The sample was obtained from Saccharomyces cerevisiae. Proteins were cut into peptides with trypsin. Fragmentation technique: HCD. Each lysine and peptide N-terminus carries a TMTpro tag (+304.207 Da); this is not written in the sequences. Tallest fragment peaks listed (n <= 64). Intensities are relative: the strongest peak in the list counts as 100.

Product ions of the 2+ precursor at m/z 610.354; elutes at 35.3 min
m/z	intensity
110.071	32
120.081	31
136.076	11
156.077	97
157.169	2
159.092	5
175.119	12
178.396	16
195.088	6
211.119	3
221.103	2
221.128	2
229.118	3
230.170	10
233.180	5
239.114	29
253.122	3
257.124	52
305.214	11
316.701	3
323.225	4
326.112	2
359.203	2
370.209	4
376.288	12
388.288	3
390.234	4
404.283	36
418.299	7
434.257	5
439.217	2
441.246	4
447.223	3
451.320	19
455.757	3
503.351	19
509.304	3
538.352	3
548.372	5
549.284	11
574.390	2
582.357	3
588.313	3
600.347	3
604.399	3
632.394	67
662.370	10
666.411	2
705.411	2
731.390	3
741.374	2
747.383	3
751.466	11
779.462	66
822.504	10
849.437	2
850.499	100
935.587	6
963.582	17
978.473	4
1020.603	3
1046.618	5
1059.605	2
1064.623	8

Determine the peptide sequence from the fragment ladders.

The 2+ precursor at m/z 610.354 corresponds to a neutral mass of 1218.693 Da.

y-ion series, C-terminus onward, starting at 19.018 (water plus a proton):
y1 156.077: +137.059 = H
y2 257.124: +101.047 = T
y3 370.209: +113.085 = L/I
y4 441.246: +71.037 = A
y5 588.313: +147.067 = F
Last y ion to MH+: 631.39 = an unresolved gap

b series, read from the N-terminus, beginning at a proton (1.007):
b1 404.283: +403.276 = V with the terminal +304.21
b2 503.351: +99.068 = V
b3 632.394: +129.043 = E
b4 779.462: +147.068 = F
b5 850.499: +71.037 = A
b6 963.582: +113.083 = L/I
b7 1064.623: +101.041 = T
Gap from the last b ion to MH+ - H2O: 137.07 = H

VVEFAITH, calculated mass 1218.693 Da, is the peptide that was matched. Note that the steps do not separate L from I.

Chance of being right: 99%
Assigned peaks:
  850.50 b5
  156.08 y1
  632.39 b3
  779.46 b4
  257.12 y2
  404.28 b1
  110.07 imm. H
  120.08 imm. F
  239.11 y2-H2O
  503.35 b2
  963.58 b6
  376.29 a1
  305.21 cleaved tag
  751.47 a4
  822.50 a5
  1064.62 b7
  935.59 a6
  1046.62 b7-H2O
  370.21 y3
  441.25 y4
  604.40 a3
  447.22 internal VEFA
  588.31 y5
  229.12 internal VE
  221.13 y4++